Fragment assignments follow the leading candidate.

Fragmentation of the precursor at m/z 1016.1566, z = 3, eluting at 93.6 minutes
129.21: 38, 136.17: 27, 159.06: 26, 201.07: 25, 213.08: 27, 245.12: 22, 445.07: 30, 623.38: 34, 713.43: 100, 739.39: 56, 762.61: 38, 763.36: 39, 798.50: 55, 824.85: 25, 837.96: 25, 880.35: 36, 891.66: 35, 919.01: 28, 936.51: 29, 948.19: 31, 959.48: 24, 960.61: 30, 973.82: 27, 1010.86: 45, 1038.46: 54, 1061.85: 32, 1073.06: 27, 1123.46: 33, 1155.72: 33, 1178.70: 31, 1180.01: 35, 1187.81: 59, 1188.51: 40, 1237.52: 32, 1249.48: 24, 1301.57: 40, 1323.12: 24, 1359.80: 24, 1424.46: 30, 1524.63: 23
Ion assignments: imm(Y) at 136.17, b2 at 201.07, b4 at 445.07, y15++ at 880.35, y7 at 936.51, y17++ at 959.48, y20++ at 1123.46, y21++ at 1187.81, y22++ at 1237.52, y23++ at 1301.57, b13 at 1424.46
Best hit: LSEDEVETLLSAHEDANGSINYEELIR
Estimated confidence: 0.90
Matched intensity: 26%; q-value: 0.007; Source protein: MGC84744 protein (myl6.L, Q68ET0); Residues: 120-146; Measured neutral mass: 3045.448 Da

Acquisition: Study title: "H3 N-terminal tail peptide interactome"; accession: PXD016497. The sample originates from Xenopus laevis. Sample conditions: material: egg extract; extract: biotinylated H3.3 N-terminal tail peptide pull-down, streptavidin beads. For digestion, trypsin was used. Instrument used: Orbitrap Fusion. Fragmentation used: HCD. Expect fragment mass errors of up to 0.5 m/z.